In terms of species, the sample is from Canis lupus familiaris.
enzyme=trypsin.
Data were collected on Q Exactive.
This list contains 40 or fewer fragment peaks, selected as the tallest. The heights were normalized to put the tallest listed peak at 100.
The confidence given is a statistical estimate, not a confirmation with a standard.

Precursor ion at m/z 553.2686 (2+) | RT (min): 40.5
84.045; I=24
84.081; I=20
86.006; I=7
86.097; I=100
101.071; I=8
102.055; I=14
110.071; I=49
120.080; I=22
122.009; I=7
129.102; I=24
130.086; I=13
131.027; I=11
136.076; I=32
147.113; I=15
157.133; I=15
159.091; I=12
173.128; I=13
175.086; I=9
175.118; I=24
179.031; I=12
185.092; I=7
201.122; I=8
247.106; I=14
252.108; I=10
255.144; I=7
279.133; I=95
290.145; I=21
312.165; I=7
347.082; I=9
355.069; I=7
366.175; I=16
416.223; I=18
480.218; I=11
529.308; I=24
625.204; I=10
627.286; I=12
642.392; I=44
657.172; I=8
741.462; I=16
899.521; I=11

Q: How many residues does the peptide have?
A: The peptide has 9 residues.

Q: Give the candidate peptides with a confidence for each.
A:
1) VEHNFLSPY 95%

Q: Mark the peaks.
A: 279.133 -> y2, 366.175 -> b3, 480.218 -> b4, 627.286 -> b5, 201.122 -> a2, 185.092 -> int SP, 252.108 -> int HN, 84.045 -> immonium E-H2O, 86.097 -> immonium L/I, 102.055 -> immonium E, 110.071 -> immonium H, 120.080 -> immonium F, 136.076 -> immonium Y

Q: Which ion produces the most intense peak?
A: m/z 86.097 is labelled immonium L/I, which refers to the immonium ion of leucine or isoleucine.